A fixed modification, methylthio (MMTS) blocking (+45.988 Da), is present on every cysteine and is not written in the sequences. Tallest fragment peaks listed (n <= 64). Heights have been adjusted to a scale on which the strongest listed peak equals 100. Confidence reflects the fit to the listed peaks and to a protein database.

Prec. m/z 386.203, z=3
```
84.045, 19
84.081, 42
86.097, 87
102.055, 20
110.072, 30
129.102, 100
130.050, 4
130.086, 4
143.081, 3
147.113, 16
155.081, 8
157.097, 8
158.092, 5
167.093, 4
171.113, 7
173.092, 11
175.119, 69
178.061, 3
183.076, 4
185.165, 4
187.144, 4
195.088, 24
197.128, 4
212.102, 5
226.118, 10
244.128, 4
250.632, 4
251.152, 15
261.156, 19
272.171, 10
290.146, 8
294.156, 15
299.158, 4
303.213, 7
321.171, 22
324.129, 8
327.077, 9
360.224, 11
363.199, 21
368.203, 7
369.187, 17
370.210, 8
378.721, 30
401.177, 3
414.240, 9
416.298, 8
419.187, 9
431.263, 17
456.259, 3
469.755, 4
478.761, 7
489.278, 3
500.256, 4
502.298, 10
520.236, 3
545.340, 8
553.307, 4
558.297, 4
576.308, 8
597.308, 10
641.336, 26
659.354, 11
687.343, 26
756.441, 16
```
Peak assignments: 147.113 -> y1, 261.156 -> y2, 360.224 -> y3, 431.263 -> y4, 502.298 -> y5, 251.152 -> b2, 129.102 -> y1-H2O, 130.086 -> y1-NH3, 244.128 -> y2-NH3, 84.045 -> Imm-E-H2O, 84.081 -> Imm-K-NH3, 86.097 -> Imm-L/I, 102.055 -> Imm-E, 110.072 -> Imm-H
ID: LHSTSEAAVNK (prob. 0.99)
Modified residues: none | Matched intensity: 43% | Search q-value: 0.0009 | Order not fixed by the main ion series: L1-H2, S3-E6

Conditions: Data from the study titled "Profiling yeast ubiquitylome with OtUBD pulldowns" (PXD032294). Biological source: Saccharomyces cerevisiae. Recorded for this sample: material: whole cell lysate, affinity pulldown eluate; medium: YPD; time: mid-exponential phase. Digestion protease: trypsin. Instrument for these spectra: Q Exactive.